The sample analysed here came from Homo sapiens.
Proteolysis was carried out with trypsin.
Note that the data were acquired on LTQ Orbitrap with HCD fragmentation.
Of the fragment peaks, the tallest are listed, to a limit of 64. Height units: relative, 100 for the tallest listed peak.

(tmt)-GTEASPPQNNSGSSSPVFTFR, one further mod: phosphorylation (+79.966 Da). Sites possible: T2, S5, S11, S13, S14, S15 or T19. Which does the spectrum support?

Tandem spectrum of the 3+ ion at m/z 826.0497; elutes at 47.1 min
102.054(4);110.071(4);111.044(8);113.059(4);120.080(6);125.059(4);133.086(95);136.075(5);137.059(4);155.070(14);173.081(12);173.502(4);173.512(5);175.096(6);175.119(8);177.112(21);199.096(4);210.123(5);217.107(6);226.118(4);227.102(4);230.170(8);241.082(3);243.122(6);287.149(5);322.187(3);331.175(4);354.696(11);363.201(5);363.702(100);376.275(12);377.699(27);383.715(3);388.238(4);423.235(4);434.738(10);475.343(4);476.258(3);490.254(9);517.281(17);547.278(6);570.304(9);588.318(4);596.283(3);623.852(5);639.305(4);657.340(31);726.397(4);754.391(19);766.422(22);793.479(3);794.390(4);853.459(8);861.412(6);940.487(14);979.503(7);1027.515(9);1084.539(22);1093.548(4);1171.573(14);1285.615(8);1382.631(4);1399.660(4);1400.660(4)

Evidence: b2 at 388.238, b3 at 517.281 and b4 at 588.318. Fits S5. Does not fit T2. Supporting ion data: y16++ at 861.412, y11 at 1171.573 and y12 at 1285.615. Fit: S5, not S11. The signal assigned to y9 at 1027.515, y10 at 1084.539 and y11 at 1171.573 is compatible with S5 and not with S13. The modification is located at S5, i.e. (tmt)-GTEAS(ph)PPQNNSGSSSPVFTFR.

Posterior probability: 99%
Explained peaks: 175.119: y1; 322.187: y2; 423.235: y3; 570.304: y4; 766.422: y6; 383.715: y6++; 853.459: y7; 940.487: y8; 1027.515: y9; 1084.539: y10; 1171.573: y11; 1285.615: y12; 1399.660: y13; 861.412: y16++; 388.238: b2; 517.281: b3; 588.318: b4; 1382.631: y13-NH3; 657.340: b5-H3PO4; 754.391: b6-H3PO4; 979.503: b8-H3PO4; 1093.548: b9-H3PO4; 102.054: imm E; 120.080: imm F; 230.170: tag ion; 1400.660: y13 M+1